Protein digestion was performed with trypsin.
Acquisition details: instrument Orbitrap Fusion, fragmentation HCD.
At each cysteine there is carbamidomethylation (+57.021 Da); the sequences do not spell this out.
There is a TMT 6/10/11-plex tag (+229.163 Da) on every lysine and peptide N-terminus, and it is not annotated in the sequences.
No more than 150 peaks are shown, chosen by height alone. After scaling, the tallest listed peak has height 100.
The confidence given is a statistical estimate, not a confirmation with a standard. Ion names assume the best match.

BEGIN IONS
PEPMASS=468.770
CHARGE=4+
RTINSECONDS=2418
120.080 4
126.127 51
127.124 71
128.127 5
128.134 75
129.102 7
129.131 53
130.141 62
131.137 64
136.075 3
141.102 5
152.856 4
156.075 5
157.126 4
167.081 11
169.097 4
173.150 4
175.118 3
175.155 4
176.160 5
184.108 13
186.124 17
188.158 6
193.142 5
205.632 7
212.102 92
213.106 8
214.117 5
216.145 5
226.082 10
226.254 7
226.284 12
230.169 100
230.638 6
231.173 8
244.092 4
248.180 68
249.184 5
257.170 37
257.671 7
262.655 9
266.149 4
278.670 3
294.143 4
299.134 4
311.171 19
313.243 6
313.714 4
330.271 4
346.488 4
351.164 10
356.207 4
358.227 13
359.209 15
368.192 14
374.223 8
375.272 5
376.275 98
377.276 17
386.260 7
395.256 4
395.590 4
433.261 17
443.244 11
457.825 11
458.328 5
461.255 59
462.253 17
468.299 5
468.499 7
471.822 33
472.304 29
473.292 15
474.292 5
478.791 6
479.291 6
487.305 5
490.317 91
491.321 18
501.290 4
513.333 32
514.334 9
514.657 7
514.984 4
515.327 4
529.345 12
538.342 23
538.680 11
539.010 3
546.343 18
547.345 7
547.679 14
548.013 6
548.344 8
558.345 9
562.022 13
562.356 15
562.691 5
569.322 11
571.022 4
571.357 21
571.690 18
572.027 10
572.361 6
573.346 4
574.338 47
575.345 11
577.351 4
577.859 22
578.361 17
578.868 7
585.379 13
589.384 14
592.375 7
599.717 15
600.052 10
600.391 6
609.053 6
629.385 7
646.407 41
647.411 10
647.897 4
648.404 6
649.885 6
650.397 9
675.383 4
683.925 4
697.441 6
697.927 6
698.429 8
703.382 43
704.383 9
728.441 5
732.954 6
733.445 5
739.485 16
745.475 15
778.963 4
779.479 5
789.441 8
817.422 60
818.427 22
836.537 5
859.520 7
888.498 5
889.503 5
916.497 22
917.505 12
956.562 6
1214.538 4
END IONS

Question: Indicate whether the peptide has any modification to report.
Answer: Nope.

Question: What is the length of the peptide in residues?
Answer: The peptide is 14 residues long.

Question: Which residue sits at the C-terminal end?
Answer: Lysine, written K.

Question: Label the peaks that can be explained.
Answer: [(376.28, "y1"), (490.32, "y2"), (589.38, "y3"), (646.41, "y4"), (745.48, "y5"), (859.52, "y6"), (956.56, "y7"), (478.79, "y7++"), (374.22, "b2"), (461.26, "b3"), (574.34, "b4"), (703.38, "b5"), (817.42, "b6"), (916.50, "b7"), (472.30, "y2-H2O"), (473.29, "y2-NH3"), (629.39, "y4-NH3"), (728.44, "y5-NH3"), (443.24, "b3-H2O"), (433.26, "a3"), (546.34, "a4"), (675.38, "a5"), (888.50, "a7"), (311.17, "internal-NVP"), (368.19, "internal-PNVG"), (230.17, "intact tag"), (126.13, "tag reporter"), (127.12, "tag reporter"), (128.13, "tag reporter"), (128.13, "tag reporter"), (129.13, "tag reporter"), (130.14, "tag reporter"), (131.14, "tag reporter"), (231.17, "intact tag iso1"), (377.28, "y1 iso1"), (474.29, "y2-NH3 iso1"), (479.29, "y7++ iso1"), (491.32, "y2 iso1"), (547.35, "a4 iso1"), (575.35, "b4 iso1"), (647.41, "y4 iso1"), (704.38, "b5 iso1"), (818.43, "b6 iso1"), (889.50, "a7 iso1"), (917.51, "b7 iso1")]

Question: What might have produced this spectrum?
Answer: SGSLENVPNVGVNK, probability 0.99

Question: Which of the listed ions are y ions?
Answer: y1, y2, y3, y4, y5, y6 and y7.

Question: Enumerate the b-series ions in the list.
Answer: b2, b3, b4, b5, b6 and b7.